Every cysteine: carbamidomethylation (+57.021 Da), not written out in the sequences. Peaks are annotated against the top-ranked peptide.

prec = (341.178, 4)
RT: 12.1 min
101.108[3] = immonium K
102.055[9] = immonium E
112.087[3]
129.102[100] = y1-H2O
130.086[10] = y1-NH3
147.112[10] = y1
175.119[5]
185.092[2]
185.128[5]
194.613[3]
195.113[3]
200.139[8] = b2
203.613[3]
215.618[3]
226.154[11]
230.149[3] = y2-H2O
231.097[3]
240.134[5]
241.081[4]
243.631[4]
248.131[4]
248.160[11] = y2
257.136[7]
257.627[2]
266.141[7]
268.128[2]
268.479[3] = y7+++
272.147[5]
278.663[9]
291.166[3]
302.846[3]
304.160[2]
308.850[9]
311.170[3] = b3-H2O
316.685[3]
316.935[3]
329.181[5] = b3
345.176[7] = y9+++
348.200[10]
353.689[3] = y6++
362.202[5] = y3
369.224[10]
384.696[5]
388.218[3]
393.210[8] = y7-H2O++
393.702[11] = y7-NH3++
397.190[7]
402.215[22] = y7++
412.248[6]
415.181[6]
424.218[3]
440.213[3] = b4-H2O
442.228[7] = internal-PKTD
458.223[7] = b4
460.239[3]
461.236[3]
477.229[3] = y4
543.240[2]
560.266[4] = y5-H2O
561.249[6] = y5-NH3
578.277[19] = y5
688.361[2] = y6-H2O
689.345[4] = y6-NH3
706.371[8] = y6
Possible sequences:
#1 AKEETPKTDNTK (high)
Modifications: none; Elemental formula: C56H96N16O23; Explained intensity: 62%; Source protein: E3 ubiquitin-protein ligase RBBP6 (RBBP6, Q7Z6E9); Protein positions: 1062-1073; Precursor neutral mass: 1360.683 Da; Order not fixed by the main ion series: A1-K2

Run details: The sample is from Homo sapiens. Sample details: strain: HEK293T; material: cells. Enzyme used for proteolysis: trypsin. Fragmentation was done with HCD.